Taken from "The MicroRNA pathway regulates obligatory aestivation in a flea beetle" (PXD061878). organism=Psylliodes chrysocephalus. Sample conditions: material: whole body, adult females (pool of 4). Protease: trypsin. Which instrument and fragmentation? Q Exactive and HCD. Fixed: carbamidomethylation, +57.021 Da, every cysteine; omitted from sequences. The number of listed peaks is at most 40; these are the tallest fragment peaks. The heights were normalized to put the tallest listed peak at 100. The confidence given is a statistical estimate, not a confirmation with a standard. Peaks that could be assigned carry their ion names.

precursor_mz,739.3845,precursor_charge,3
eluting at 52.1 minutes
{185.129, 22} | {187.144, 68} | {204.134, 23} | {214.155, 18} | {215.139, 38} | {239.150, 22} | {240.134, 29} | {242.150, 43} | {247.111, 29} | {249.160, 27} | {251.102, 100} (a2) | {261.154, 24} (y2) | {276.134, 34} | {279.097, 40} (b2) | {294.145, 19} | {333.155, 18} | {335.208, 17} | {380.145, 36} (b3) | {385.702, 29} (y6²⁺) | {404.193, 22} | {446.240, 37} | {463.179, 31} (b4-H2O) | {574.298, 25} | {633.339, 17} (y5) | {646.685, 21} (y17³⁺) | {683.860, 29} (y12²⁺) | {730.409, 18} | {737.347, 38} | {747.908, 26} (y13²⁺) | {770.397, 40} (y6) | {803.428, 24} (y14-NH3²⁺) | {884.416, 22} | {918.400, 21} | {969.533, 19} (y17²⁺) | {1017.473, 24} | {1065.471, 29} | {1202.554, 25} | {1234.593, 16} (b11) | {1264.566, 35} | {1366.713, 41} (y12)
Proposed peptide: DYTTLQKPTADLVHQMLNK
Confidence: very likely
Modifications: none
Calculated monoisotopic mass: 2215.1307 Da
Error: +0.4 ppm
Bond coverage: 8 of 18
Protein match: UTP--glucose-1-phosphate uridylyltransferase (PSYICH_LOCUS2641, A0A9P0CL36)
Position in protein: 94-112
Precursor neutral mass: 2215.132 Da
Residues the ladder does not order: D1-Y2, T4-Q6, P8-D11, L12-V13, Q15-L17, N18-K19